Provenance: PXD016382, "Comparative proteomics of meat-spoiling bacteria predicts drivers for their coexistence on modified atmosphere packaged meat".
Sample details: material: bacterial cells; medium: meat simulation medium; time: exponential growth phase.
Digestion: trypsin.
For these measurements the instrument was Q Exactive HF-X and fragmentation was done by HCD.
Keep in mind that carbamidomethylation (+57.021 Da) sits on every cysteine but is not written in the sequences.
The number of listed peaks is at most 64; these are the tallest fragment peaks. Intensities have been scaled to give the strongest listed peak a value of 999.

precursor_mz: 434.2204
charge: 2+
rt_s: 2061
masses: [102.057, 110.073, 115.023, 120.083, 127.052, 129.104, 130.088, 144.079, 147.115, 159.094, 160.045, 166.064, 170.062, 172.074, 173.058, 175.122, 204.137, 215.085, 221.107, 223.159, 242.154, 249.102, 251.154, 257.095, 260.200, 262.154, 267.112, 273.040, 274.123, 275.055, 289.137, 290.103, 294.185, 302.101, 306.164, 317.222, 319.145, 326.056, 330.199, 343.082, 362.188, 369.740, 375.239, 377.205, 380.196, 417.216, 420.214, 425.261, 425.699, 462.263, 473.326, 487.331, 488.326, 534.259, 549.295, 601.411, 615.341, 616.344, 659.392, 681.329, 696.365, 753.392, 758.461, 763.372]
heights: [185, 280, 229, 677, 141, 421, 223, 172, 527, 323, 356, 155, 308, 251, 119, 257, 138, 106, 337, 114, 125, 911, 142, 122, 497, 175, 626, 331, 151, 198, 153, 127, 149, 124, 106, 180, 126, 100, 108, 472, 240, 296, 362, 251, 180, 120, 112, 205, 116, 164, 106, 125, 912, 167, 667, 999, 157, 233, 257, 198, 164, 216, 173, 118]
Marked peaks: 120.083 -> immonium F, 129.104 -> y1-H2O, 130.088 -> y1-NH3, 144.079 -> a2, 147.115 -> y1, 172.074 -> b2, 260.200 -> y2, 290.103 -> SSD internal, 319.145 -> b3, 462.263 -> y4, 549.295 -> y5, 696.365 -> y6, 753.392 -> y7
Candidate peptides: {"NGFSSDLK": 0.99}
Modified residues: none
Elemental formula: C37H58N10O14
Theoretical neutral mass: 866.4134 Da
Share of listed intensity explained: 25%
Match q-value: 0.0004
Protein's organism: Carnobacterium maltaromaticum
Observed mass: 866.426 Da
Residues the ladder does not order: S5-D6
Likely also present: EHILLSR, 2+, precursor 434.26. Ions: 175.122 -> y1, 262.154 -> y2, 267.112 -> b2, 375.239 -> y3, 380.196 -> b3, 488.326 -> y4, 601.411 -> y5